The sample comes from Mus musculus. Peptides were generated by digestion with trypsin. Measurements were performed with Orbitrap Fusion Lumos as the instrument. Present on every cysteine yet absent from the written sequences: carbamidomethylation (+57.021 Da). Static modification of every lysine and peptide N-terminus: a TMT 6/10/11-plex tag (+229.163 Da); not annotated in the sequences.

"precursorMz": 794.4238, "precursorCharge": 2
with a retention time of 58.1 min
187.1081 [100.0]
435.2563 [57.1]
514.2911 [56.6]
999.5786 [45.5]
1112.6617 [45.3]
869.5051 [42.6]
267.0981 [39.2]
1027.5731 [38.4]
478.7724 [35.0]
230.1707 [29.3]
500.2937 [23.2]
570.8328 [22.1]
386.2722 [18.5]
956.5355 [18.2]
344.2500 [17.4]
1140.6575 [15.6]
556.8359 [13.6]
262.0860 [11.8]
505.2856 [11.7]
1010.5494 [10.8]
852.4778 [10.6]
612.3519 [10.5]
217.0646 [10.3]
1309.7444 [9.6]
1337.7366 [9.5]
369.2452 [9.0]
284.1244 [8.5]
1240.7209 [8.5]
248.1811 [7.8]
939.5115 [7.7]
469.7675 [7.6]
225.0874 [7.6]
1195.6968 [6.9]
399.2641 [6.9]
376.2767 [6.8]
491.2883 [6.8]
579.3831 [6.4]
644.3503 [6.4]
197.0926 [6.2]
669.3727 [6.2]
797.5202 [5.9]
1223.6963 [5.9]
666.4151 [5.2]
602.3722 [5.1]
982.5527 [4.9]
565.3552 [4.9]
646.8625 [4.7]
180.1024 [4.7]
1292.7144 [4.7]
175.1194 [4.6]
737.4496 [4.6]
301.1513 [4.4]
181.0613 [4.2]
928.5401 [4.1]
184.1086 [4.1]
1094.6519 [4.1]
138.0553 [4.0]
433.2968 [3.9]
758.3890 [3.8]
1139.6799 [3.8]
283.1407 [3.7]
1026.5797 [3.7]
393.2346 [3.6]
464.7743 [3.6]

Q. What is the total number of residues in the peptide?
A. Residue count: 13.

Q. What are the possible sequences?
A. RPISADSAIM[Oxidation]NPA
Assignment confidence: 99%
Competing matches: none close

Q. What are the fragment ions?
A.
y_2 187.1081
intact tag 230.1707
int M[Oxidation]N 262.0860
y_3-18 283.1407
y_3-17 284.1244
y_3 301.1513
b_1 386.2722
b_6^2 435.2563
b_7-18^2 469.7675
b_7^2 478.7724
b_8-18^2 505.2856
b_8^2 514.2911
b_9^2 570.8328
b_3-17 579.3831
b_10^2 644.3503
b_4-17 666.4151
b_5-17 737.4496
b_6-17 852.4778
b_6 869.5051
a_7 928.5401
b_7-17 939.5115
b_7 956.5355
a_8 999.5786
b_8-17 1010.5494
b_8 1027.5731
a_9 1112.6617
b_9 1140.6575
b_10-64 1223.6963
b_11-64 1337.7366

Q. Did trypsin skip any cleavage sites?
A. Missed sites: 0.

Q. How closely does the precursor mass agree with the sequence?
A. The theoretical m/z is 794.4217, which gives an error of +2.6 ppm.

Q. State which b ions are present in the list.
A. b1, b6, b7, b8, b9 and b10.

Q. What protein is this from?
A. Clathrin heavy chain 1 (Cltc, Q68FD5), residues 64 to 76 (not unique: other genes encoding it, 1).